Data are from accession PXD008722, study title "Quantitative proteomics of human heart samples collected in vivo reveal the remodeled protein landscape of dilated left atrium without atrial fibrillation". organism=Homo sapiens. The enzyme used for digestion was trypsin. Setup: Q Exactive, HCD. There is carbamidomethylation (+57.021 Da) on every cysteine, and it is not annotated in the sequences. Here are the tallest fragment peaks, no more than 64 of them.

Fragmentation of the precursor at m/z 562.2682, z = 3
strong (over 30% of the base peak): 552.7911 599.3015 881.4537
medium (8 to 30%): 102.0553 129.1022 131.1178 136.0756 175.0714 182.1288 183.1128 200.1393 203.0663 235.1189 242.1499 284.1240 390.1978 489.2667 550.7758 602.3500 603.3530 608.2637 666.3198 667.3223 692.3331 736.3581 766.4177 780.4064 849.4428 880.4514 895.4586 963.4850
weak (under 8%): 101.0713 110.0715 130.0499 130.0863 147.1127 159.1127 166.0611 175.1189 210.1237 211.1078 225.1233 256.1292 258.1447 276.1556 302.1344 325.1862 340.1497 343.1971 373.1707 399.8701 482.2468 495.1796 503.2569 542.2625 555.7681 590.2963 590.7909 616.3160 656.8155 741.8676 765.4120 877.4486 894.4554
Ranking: {"DSVADPHNLKICCR": "99%"}
Calculated monoisotopic mass: 1683.7821 Da; Explained intensity: 42%; Bonds covered: 11 of 13; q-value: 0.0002; Neutral mass: 1683.783 Da; Residues the ladder does not order: D1-S2
What each peak is: y(1) = 175.1189 | y(3) = 495.1796 | y(4) = 608.2637 | y(5) = 736.3581 | y(6) = 849.4428 | y(7) = 963.4850 | y(7)^2+ = 482.2468 | y(8)^2+ = 550.7758 | y(9)^2+ = 599.3015 | y(10)^2+ = 656.8155 | y(11)^2+ = 692.3331 | y(12)^2+ = 741.8676 | b(2) = 203.0663 | b(3) = 302.1344 | b(4) = 373.1707 | y(8)-NH3^2+ = 542.2625 | y(9)-NH3^2+ = 590.7909 | b(3)-H2O = 284.1240 | a(2) = 175.0714 | internal-PH = 235.1189 | internal-SVA = 258.1447 | immonium H = 110.0715
Another precursor seems to contribute: QVEYLVNEK [z=2] - y(1) = 147.1127 | y(2) = 276.1556 | y(3) = 390.1978 | y(4) = 489.2667 | y(5) = 602.3500 | y(6) = 765.4120 | y(7) = 894.4554